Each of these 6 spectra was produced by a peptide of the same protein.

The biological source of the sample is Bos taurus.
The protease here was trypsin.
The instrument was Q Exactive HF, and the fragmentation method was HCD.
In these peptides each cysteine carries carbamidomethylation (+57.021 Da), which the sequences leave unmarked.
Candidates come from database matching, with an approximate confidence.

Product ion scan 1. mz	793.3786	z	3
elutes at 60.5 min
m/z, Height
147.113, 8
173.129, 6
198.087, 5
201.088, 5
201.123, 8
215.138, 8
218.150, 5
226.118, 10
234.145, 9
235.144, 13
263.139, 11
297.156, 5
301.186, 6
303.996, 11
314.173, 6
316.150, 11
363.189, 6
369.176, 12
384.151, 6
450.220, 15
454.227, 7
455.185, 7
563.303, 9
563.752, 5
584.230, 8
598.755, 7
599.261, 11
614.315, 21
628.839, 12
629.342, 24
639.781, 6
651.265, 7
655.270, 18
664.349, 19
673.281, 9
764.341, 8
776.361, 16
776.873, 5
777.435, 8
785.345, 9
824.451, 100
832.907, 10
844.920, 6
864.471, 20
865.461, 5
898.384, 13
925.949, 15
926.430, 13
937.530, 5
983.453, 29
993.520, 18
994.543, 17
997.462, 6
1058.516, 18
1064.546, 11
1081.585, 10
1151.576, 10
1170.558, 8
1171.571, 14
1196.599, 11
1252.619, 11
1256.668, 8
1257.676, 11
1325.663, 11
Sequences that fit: {"EGGTGAEAPQVETSAESLTLSESK": "99%"}
Matched peaks:
y1	147.11
y2	234.15
internal-APQ	297.16
y3	363.19
internal-AEAP	369.18
b5-18	384.15
y4	450.22
internal-PQVE	454.23
b6-18	455.19
y5	563.30
b7-18	584.23
b8-18	655.27
y6	664.35
b8	673.28
y7	777.44
y16-17^2	844.92
y8	864.47
b10	898.38
y9	993.52
b11	997.46
y10	1064.55
y11	1151.58
y12	1252.62

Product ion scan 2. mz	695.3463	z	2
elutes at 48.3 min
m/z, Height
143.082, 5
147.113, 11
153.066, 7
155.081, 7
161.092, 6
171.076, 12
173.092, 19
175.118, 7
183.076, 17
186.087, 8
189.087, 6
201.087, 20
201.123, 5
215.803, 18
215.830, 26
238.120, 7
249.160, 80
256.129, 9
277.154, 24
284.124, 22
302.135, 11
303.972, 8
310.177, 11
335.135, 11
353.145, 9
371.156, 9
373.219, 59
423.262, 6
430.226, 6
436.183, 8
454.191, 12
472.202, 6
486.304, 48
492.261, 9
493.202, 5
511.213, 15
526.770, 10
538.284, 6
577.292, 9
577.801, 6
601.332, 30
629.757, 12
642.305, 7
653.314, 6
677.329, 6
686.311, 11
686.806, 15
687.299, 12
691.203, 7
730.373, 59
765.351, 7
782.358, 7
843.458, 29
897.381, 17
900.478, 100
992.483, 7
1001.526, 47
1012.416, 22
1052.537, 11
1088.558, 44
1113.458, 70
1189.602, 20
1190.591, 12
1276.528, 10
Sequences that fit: {"EATSTGLEDLPTR": "99%"}
Matched peaks:
internal-TS-28	161.09
internal-TS-18	171.08
a2	173.09
y1	175.12
b2-18	183.08
internal-TS	189.09
b2	201.09
b3-18	284.12
b3	302.14
b4-18	371.16
y3	373.22
b5-18	472.20
y4	486.30
y9-18^2	492.26
y5	601.33
b7-18	642.31
y6	730.37
y7	843.46
y8	900.48
y9	1001.53
y10	1088.56
y11	1189.60
Further peaks fit a co-eluting peptide: LYTDDEDDIYK, 2+, precursor 695.31. Ions: y1 147.11, b2 277.15, y2 310.18, y3 423.26, y4 538.28, y5 653.31, y6 782.36, y7 897.38, y8 1012.42, y9 1113.46, y10 1276.53

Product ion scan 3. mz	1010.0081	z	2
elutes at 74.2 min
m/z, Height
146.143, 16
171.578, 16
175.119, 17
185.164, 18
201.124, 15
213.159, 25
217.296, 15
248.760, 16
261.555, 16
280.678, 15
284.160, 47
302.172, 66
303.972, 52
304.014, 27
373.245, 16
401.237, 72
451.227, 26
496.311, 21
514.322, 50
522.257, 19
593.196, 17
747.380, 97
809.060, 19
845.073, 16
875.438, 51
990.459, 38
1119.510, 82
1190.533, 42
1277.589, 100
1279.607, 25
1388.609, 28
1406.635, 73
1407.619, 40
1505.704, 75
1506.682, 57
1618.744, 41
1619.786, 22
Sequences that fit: {"TSLVIVESAEDQPQAFER": "99%"}
Matched peaks:
y1	175.12
internal-LV-28	185.16
internal-SL	201.12
internal-LV	213.16
b3-18	284.16
b3	302.17
a4	373.25
b4	401.24
y3	451.23
b5-18	496.31
b5	514.32
y4	522.26
y6	747.38
y7	875.44
y8	990.46
y9	1119.51
y10	1190.53
y11	1277.59
y12-18	1388.61
y12	1406.64
y13	1505.70
y14	1618.74

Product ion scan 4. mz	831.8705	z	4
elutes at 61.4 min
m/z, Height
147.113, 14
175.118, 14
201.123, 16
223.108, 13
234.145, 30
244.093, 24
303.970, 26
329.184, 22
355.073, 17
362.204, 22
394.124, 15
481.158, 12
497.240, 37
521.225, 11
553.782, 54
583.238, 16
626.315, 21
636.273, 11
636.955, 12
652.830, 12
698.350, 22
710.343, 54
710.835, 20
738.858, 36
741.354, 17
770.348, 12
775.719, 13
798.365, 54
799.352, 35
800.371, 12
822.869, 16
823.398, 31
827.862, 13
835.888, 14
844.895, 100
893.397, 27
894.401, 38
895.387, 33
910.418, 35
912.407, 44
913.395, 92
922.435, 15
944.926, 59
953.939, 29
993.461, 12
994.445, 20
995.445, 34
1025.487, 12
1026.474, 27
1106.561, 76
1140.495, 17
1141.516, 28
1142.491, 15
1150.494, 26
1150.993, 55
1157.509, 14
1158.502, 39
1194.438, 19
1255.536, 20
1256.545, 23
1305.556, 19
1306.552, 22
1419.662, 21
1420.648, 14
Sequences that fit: {"SRLPEDSHALPTDGPDMSYDDLNGDTYQSK": "99%"}
Matched peaks:
y1	147.11
y2	234.15
y3	362.20
internal-YDD	394.12
internal-SYDD	481.16
b9^2	497.24
b10^2	553.78
internal-PTDGPD	583.24
y5	626.32
b12^2	652.83
b6	698.35
b13^2	710.34
b14^2	738.86
y7	798.37
b16-18^2	835.89
b16^2	844.90
y8-18	894.40
y8-17	895.39
b17^2	910.42
y8	912.41
b8	922.44
b18-18^2	944.93
b18^2	953.94
b9	993.46
y9	1025.49
b19-18^2	1026.47
b10	1106.56
b21^2	1150.49
b21^2 iso1	1150.99
y21-18^2	1157.51
y11	1255.54
y11 iso1	1256.55
y24-17^2	1305.56
b13	1419.66

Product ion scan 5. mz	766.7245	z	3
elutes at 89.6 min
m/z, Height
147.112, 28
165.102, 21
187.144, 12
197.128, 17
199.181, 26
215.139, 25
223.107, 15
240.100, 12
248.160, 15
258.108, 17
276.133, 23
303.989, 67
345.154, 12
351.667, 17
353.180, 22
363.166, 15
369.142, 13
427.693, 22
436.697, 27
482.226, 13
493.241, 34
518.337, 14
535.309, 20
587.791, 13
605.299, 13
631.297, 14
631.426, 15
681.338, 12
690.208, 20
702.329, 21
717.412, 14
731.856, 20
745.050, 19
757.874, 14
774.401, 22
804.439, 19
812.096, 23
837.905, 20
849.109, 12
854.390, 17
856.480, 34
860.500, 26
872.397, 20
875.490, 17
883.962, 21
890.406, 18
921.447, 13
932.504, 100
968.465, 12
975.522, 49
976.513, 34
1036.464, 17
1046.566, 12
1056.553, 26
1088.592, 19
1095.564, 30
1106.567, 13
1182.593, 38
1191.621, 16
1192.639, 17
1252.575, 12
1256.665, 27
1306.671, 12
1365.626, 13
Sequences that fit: {"NQM(ox)QIASTLLSYGAETNIVTK": "99%"}
Matched peaks:
y1	147.11
internal-GAE-18	240.10
y2	248.16
internal-GAE	258.11
b5	631.30
b6	702.33
y7	804.44
b8-18	872.40
y8	875.49
b8	890.41
y9	932.50
y10	1095.56
y11	1182.59

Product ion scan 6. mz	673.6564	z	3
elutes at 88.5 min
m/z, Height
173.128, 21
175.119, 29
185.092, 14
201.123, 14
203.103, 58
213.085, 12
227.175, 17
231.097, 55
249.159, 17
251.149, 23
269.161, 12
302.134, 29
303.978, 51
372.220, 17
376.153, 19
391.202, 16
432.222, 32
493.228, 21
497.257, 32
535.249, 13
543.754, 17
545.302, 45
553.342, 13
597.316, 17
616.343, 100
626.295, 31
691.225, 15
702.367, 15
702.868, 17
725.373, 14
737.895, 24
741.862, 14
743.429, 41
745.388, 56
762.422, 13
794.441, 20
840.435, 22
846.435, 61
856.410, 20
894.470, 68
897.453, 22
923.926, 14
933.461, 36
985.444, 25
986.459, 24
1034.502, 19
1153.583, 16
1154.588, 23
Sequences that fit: {"M(ox)DIVHLMETSTEALQER": "98%"}
Matched peaks:
y1	175.12
internal-TEA	302.13
b3	376.15
y3	432.22
b8^2	493.23
b9^2	543.75
y4	545.30
y5	616.34
b6	725.37
y6	745.39
y7	846.44
b7	856.41
y8	933.46
b8	985.44
y9	1034.50

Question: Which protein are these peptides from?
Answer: Ankyrin 2 (ANK2, A0AAA9T728).